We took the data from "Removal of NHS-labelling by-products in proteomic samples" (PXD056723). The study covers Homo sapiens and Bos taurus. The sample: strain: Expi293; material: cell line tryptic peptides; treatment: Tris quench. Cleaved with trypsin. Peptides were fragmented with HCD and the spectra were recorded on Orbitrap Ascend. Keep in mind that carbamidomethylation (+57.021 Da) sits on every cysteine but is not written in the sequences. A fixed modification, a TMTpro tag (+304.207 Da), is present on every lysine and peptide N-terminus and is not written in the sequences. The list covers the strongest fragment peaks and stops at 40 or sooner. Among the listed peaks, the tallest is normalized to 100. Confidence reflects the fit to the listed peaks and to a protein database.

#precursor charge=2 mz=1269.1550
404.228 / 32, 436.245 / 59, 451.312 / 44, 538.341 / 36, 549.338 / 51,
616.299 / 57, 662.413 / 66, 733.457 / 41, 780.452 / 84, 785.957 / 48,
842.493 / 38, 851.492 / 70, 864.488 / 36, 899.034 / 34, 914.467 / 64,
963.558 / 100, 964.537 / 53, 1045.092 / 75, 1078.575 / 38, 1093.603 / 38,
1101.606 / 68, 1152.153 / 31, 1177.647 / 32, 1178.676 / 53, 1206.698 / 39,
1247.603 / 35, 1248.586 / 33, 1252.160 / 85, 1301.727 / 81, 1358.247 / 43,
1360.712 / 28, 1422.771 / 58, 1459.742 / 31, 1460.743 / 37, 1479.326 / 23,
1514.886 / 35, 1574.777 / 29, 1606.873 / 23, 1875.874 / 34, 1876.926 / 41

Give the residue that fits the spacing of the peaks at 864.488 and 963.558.
The step is 99.070; valine (V) has residue mass 99.068 and matches it.

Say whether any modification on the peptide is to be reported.
Negative.

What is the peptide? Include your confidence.
MLIAMVDVIFADVAQPDQTR
Reliability: 99%

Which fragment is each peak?
b6 = 963.558 | b3 = 662.413 | y8 = 914.467 | b1 = 436.245 | y5 = 616.299 | b2 = 549.338 | b4 = 733.457 | b7 = 1078.575 | y13 iso1 = 1460.743 | b5 = 864.488 | y11 = 1247.603 | b8 = 1177.647 | y3 = 404.228 | y13 = 1459.742 | y14 = 1574.777 | y12 = 1360.712